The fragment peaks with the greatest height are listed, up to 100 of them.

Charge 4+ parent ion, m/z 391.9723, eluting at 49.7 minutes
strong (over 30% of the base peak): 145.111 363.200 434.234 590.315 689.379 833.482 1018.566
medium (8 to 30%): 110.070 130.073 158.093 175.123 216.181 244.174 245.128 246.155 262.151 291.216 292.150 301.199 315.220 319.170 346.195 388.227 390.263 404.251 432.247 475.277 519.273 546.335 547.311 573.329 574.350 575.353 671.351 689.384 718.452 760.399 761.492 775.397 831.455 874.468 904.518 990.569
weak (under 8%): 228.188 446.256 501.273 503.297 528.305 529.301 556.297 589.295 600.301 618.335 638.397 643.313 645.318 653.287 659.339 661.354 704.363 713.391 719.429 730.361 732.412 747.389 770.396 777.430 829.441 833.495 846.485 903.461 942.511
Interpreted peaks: [(262.151, "y2 +SR"), (363.200, "y3 +T"), (434.234, "y4 +A"), (547.311, "y5 +L"), (661.354, "y6 +N"), (732.412, "y7 +A"), (244.174, "b1 +(itraq4)-V"), (315.220, "b2 +A"), (446.256, "b3 +M"), (718.452, "b4 +K(itraq4)"), (833.482, "b5 +D"), (904.518, "b6 +A"), (1018.566, "b7 +N"), (158.093, "y1-NH3"), (245.128, "y2-NH3"), (529.301, "y5-H2O"), (501.273, "b7-NH3++"), (216.181, "a1"), (990.569, "a7"), (519.273, "int MK(itraq4)D")]
Best hit: (itraq4)-VAMK(itraq4)DANLATSR
Estimated confidence: high
Formula: C60[13C]6H117N19[15N]2O20S
Matched intensity: 44%
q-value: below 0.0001
Protein's organism: Acidithiobacillus ferrooxidans
Order not shown by the fragments: S11-R12

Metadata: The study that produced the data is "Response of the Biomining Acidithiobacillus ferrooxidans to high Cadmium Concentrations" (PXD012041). organism=Acidithiobacillus ferrooxidans ATCC 53993. Digested with trypsin. Instrument | TripleTOF 5600.